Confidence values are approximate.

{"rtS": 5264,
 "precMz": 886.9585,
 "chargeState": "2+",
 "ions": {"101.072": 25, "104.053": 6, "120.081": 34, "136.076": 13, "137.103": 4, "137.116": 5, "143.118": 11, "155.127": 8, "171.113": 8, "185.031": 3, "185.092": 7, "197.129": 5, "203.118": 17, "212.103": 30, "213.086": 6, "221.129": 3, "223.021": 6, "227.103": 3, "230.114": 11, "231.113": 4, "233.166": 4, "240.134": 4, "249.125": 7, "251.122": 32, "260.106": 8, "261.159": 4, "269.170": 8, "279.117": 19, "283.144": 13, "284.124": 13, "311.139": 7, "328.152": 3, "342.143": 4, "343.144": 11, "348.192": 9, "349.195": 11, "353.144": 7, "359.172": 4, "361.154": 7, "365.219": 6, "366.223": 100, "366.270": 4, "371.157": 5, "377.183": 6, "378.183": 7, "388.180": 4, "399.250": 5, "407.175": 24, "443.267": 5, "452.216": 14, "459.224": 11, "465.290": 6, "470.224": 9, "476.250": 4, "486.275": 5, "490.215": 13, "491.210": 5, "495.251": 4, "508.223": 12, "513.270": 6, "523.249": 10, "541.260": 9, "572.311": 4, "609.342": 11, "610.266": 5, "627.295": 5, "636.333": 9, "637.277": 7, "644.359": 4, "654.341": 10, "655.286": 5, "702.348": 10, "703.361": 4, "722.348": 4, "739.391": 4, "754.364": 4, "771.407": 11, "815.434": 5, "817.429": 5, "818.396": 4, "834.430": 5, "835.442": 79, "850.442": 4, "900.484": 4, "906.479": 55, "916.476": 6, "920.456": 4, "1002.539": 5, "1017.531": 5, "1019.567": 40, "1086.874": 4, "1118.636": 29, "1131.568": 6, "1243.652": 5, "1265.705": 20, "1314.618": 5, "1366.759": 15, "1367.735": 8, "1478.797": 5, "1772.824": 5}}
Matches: {"FMQTFVLAPEGSVPNK[+8.0142]": "99%"}
Modified residues: a heavy SILAC label on K16
Monoisotopic mass: 1771.9058 Da
Explained intensity: 68%
Cleavages seen: 12 of 15
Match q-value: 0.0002
Source protein: Ras GTPase-activating protein-binding protein 2 (G3BP2, Q9UN86)
Location: 108-123
Protein's organism: Homo sapiens
Fragment assignments:
mz,ion
366.223,y3
835.442,y8
906.479,y9
1019.567,y10
120.081,Imm-F
251.122,a2
212.103,int(PN)
1118.636,y11
101.072,Imm-Q
407.175,b3
1265.705,y12
279.117,b2
1366.759,y13
490.215,b4-H2O
284.124,int(PEG)
508.223,b4
349.195,y3-NH3
343.144,int(MQT-H2O)
609.342,y6
230.114,int(QT)
470.224,int(PEGSV)
348.192,int(TFV)
155.127,y1
260.106,int(MQ)
269.170,y2
249.125,int(TF)
361.154,int(MQT)
637.277,b5-H2O
465.290,y4
104.053,Imm-M
377.183,int(QTF)
137.116,y1-H2O
1017.531,b9-H2O
197.129,int(VP)
371.157,int(PEGS)
1002.539,y10-NH3
817.429,y8-H2O
627.295,a5
655.286,b5
231.113,int(TF-H2O)
476.250,int(QTFV)
739.391,y14-NH3^2
920.456,b8-H2O
359.172,int(QTF-H2O)
754.364,b6
221.129,int(TF-CO)
227.103,int(PE)

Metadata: Organism: Homo sapiens. Conditions of this sample: strain: SNU-1; material: cells; health: stomach cancer; fraction: fraction 7. Protease: trypsin. How were the spectra acquired? On Q Exactive, using HCD.